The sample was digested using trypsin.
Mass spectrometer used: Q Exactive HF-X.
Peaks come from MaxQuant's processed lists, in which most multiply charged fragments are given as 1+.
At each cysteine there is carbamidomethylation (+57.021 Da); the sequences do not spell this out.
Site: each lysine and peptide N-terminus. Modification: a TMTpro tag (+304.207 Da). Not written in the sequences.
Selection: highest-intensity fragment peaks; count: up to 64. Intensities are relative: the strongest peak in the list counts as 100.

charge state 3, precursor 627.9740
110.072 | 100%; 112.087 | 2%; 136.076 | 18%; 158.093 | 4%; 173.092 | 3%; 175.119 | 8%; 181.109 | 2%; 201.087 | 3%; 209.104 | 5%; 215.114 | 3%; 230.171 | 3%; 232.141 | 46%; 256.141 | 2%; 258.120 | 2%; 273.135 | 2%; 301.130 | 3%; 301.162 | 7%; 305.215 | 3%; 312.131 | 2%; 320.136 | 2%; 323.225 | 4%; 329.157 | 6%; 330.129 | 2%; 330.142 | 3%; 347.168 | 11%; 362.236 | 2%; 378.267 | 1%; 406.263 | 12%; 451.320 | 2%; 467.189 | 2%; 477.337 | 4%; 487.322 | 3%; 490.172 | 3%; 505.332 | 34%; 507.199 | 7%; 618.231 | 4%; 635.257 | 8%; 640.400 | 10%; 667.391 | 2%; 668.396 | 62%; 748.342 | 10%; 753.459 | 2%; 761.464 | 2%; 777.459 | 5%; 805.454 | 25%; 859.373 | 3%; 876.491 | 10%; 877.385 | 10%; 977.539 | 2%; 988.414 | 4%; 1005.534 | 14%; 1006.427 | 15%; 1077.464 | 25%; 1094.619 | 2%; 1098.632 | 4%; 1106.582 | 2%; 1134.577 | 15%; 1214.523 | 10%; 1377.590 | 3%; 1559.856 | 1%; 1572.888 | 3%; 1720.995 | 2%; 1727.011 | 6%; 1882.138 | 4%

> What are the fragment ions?
y1 +R = 175.119; y2 +G = 232.141; y3 +N(deam) = 347.168; y4 +C = 507.199; y5 +Q = 635.257; y6 +I = 748.342; y7 +E = 877.385; y8 +E = 1006.427; y9 +A = 1077.464; y10 +H = 1214.523; y11 +Y = 1377.590; b1 +T = 406.263; b2 +V = 505.332; b3 +Y = 668.396; b4 +H = 805.454; b5 +A = 876.491; b6 +E = 1005.534; b7 +E = 1134.577; y1-NH3 = 158.093; y2-NH3 = 215.114; y3-H2O = 329.157; y3-NH3 = 330.142; y4-NH3 = 490.172; y5-NH3 = 618.231; y7-H2O = 859.373; y8-H2O = 988.414; b2-H2O = 487.322; a1 = 378.267; a2 = 477.337; a3 = 640.400; a4 = 777.459; a6 = 977.539; a7 = 1106.582; AE-CO internal = 173.092; HA-CO internal = 181.109; AE internal = 201.087; HA internal = 209.104; YH-CO internal = 273.135; YH internal = 301.130; AEE internal = 330.129; HAEE internal = 467.189; Imm-H = 110.072; Imm-R-NH3 = 112.087; Imm-Y = 136.076; whole tag = 305.215

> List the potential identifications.
#1 TVYHAEEIQCN(deam)GR (prob. 99%)

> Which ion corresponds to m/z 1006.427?
The identity of the m/z 1006.427 peak is y8: the last 8 residues (EEIQCNGR), charge 1+.

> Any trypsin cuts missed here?
Missed cleavages: none.

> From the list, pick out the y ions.
y1, y2, y3, y4, y5, y6, y7, y8, y9, y10 and y11.